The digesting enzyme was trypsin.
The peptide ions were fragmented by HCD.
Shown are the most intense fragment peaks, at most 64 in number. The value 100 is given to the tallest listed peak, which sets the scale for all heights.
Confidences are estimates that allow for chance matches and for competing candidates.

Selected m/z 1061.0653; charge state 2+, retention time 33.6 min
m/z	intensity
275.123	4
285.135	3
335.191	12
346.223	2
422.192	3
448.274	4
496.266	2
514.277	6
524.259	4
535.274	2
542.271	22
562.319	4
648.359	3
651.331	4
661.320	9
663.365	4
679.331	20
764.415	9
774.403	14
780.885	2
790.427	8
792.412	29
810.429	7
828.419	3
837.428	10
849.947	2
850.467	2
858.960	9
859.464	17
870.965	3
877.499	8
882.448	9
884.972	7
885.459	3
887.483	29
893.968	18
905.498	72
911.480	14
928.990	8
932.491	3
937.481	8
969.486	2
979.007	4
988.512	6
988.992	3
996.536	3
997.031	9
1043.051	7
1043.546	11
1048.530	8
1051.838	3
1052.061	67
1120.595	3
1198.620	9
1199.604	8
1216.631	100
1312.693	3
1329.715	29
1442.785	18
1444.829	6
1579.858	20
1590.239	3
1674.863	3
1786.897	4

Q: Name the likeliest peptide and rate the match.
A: EKFHHLIPAHTFTNISTK
ID confidence: 0.99
Competing matches: none

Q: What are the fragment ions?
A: y11 1216.631, b7 905.498, p-H2O^2 1052.061, b6 792.412, b7-H2O 887.483, y12 1329.715, b4 542.271, b5 679.331, y14 1579.858, b15^2 893.968, y13 1442.785, y15^2 13C 859.464, b6-H2O 774.403, y8 911.480, y3 335.191, b14^2 837.428, y11-H2O 1198.620, y15^2 858.960, b5-H2O 661.320, a6 764.415, a7 877.499, y11-NH3 1199.604, y9 1048.530, b16^2 937.481, y14^2 790.427, y7 810.429, b15-H2O^2 884.972, a4 514.277, y6 663.365, b17-H2O^2 979.007, y4 448.274, a5 651.331, HH internal 275.123, b4-H2O 524.259, y5 562.319, y16^2 932.491, y17^2 996.536, b14-H2O^2 828.419, b15-NH3^2 885.459, FHH internal 422.192, y12-NH3 1312.693, FH internal 285.135, FHHL internal 535.274, y15-H2O^2 849.947

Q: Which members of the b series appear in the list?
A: b4, b5, b6, b7, b14, b15 and b16.

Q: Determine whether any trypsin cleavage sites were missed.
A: 1 missed: after K2.